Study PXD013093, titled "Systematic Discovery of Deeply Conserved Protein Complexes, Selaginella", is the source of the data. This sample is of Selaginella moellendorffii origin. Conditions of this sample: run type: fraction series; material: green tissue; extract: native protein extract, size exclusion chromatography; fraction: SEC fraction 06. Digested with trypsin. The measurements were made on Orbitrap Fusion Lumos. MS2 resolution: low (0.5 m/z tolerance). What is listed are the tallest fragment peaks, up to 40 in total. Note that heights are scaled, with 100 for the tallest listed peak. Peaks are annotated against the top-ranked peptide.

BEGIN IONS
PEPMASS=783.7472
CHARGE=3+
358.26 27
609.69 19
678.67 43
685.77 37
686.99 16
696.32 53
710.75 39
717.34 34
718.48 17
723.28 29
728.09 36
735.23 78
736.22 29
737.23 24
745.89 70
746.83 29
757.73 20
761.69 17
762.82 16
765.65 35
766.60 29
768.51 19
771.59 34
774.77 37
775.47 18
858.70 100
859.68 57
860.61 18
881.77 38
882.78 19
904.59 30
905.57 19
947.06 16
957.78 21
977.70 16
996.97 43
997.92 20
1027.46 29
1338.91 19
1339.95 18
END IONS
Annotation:
| m/z | ion |
|---|---|
| 735.23 | b14^2 |
| 678.67 | b13^2 |
| 996.97 | b19^2 |
| 881.77 | y9 |
| 685.77 | y7 |
| 358.26 | y4 |
| 947.06 | b18^2 |
| 977.70 | y10-17 |
Suggested sequence: AIAAHTAGAFEWEIVPVEVPGGK, 90%
PTMs: none; Precursor mass error: +1.4 ppm; Order not fixed by the main ion series: A1-E13, V15-P16, V17-E18, P20-K23